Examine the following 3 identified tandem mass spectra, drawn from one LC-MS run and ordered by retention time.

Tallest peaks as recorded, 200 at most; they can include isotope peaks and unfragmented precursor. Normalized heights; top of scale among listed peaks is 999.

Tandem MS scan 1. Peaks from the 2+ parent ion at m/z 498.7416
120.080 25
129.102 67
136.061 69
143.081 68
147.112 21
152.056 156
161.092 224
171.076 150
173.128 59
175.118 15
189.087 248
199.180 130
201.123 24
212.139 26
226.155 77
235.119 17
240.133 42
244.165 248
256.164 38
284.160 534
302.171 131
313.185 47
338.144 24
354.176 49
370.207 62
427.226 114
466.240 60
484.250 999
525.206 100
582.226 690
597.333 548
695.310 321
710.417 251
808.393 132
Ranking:
  TSLLGGGS[+79.9663]PK | confident, 99%
Peak labels: 147.112 [y1+] | 244.165 [y2+] | 525.206 [y5+] | 582.226 [y6+] | 695.310 [y7+] | 808.393 [y8+] | 189.087 [b2+] | 302.171 [b3+] | 129.102 [y1-H2O+] | 226.155 [y2-H2O+] | 313.185 [y3-H3PO4+] | 370.207 [y4-H3PO4+] | 427.226 [y5-H3PO4+] | 484.250 [y6-H3PO4+] | 597.333 [y7-H3PO4+] | 710.417 [y8-H3PO4+] | 171.076 [b2-H2O+] | 284.160 [b3-H2O+] | 161.092 [a2+] | 173.128 [internal SL-CO] | 201.123 [internal SL]

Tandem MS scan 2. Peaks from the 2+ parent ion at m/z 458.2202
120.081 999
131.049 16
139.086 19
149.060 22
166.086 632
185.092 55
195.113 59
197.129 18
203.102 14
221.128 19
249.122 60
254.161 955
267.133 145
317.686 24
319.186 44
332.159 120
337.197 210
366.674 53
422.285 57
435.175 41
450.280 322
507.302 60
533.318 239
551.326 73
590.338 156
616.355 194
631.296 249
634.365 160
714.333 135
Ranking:
  RPT[+79.9663]LTTF | confident, 99%
Peak labels: 166.086 [y1+] | 267.133 [y2+] | 254.161 [b2+] | 435.175 [b3+] | 249.122 [y2-H2O+] | 337.197 [b3-H3PO4+] | 450.280 [b4-H3PO4+] | 551.326 [b5-H3PO4+] | 631.296 [b5-H2O+] | 366.674 [b6-H2O++] | 185.092 [internal TT-H2O] | 203.102 [internal TT] | 120.081 [imm(F)]

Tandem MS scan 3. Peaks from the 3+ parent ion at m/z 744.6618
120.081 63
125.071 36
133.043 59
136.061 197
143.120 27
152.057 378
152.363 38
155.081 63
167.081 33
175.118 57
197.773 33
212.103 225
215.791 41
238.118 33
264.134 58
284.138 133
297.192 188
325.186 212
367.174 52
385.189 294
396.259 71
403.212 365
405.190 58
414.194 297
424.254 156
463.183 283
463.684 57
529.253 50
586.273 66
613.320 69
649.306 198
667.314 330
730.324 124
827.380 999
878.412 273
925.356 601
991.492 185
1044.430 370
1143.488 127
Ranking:
  PWTPGQPGGLVGC[+57.0215]PGSGGS[+79.9663]PMR | confident, 98%
Peak labels: 175.118 [y1+] | 403.212 [y3+] | 925.356 [y9+] | 463.183 [y9++] | 284.138 [b2+] | 385.189 [b3+] | 667.314 [b6+] | 878.412 [b9+] | 991.492 [b10+] | 529.253 [y5-H3PO4+] | 586.273 [y6-H3PO4+] | 730.324 [y8-H3PO4+] | 827.380 [y9-H3PO4+] | 414.194 [y9-H3PO4++] | 1044.430 [y11-H3PO4+] | 1143.488 [y12-H3PO4+] | 367.174 [b3-H2O+] | 649.306 [b6-H2O+] | 155.081 [internal PG] | 212.103 [internal PGG] | 325.186 [internal PGGL] | 424.254 [internal PGGLV] | 133.043 [imm(C(cam))] | 463.684 [y9++ isotope]

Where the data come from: Sample origin: Homo sapiens. Experimental condition: material: cancer cell line. Protease used: trypsin. Instrument = Q Exactive Plus.